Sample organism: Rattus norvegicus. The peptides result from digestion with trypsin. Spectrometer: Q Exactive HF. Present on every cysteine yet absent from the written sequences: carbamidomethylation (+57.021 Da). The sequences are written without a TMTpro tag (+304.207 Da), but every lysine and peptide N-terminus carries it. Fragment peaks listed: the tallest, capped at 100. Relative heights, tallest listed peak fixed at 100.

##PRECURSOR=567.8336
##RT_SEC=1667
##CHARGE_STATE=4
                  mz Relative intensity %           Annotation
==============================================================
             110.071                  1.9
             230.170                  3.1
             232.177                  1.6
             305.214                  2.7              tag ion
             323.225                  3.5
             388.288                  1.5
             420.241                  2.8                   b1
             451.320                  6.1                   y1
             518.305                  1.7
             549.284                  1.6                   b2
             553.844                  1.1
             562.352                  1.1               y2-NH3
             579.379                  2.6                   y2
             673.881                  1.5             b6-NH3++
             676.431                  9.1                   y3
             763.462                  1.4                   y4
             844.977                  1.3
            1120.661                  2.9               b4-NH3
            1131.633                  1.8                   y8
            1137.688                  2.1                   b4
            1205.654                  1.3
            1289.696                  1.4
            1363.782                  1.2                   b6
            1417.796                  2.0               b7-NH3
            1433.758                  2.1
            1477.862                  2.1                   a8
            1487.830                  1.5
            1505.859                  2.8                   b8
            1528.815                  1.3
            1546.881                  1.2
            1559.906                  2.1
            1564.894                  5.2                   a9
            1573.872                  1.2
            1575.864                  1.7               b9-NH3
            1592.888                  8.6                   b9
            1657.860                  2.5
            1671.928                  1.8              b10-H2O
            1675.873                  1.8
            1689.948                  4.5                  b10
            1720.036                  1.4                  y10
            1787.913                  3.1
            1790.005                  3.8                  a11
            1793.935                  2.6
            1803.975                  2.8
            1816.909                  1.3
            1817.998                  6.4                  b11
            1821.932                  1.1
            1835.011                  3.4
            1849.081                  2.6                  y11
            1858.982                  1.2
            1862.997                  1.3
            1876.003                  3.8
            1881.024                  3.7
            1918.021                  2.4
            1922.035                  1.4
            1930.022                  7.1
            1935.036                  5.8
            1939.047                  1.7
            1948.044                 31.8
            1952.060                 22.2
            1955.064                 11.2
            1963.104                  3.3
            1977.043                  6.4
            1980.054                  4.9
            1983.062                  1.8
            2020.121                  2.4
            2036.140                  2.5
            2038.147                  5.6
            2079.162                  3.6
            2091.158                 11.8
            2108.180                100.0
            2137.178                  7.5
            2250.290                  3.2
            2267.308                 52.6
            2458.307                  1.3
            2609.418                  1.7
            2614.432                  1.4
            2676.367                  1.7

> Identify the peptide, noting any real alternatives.
DEKRPEAASPQK - near certain, 99%